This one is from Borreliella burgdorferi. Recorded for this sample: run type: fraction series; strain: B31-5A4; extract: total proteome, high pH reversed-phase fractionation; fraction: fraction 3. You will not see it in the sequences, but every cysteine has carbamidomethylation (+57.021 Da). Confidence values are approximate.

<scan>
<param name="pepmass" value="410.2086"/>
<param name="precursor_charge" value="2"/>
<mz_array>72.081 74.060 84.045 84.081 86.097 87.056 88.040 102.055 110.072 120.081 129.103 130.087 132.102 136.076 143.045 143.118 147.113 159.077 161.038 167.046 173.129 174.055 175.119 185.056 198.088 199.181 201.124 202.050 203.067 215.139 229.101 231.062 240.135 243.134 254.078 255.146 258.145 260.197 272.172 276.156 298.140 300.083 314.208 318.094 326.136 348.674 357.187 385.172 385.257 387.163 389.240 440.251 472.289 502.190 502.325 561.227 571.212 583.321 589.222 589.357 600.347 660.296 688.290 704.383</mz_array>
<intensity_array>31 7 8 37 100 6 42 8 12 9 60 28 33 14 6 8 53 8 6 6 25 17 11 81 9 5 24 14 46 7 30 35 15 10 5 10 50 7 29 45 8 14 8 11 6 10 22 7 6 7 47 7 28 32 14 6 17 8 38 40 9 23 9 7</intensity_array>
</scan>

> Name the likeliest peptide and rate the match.
N[Deamidated]DSIIEK
Match probability: 0.99

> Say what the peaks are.
84.045 = immonium E-18 | 84.081 = immonium K-17 | 86.097 = immonium L/I | 88.040 = a1 | 102.055 = immonium E | 129.103 = y1-18 | 130.087 = y1-17 | 147.113 = y1 | 203.067 = a2 | 231.062 = b2 | 258.145 = y2-18 | 276.156 = y2 | 300.083 = b3-18 | 314.208 = int SII | 318.094 = b3 | 389.240 = y3 | 502.325 = y4 | 589.357 = y5 | 704.383 = y6

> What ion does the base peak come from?
m/z 86.097: immonium L/I, the immonium ion of leucine or isoleucine.